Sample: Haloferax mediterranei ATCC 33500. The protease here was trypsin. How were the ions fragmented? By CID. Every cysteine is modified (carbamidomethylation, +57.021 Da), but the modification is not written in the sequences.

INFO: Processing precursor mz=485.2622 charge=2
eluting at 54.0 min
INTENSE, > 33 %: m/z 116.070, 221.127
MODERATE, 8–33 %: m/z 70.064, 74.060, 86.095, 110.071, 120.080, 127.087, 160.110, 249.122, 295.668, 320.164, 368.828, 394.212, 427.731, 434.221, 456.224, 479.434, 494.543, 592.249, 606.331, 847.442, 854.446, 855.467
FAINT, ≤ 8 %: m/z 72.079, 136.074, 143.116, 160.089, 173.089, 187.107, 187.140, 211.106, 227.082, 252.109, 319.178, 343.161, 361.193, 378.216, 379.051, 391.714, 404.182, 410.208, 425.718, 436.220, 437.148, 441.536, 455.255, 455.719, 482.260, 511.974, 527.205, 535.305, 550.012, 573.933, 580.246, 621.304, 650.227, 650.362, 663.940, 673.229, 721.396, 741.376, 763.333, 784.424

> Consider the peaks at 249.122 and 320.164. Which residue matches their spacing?
The match is alanine (A): gap 71.042, residue mass 71.037.

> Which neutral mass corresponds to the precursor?
968.510 Da; that is (m/z − 1.00728) times 2.

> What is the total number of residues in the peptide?
Residues: 9.

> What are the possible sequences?
TFAVNHLAP (90%)

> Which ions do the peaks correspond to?
y1 116.070
y2 187.107
y6 650.362
y7 721.396
b2 249.122
b3 320.164
b8 854.446
b8++ 427.731
a1 74.060
a2 221.127
int NH 252.109
immonium P 70.064
immonium V 72.079
immonium L/I 86.095
immonium H 110.071
immonium F 120.080

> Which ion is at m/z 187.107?
The peak at m/z 187.107 is assigned to y2, which represents the last 2 residues (AP), charge 1+.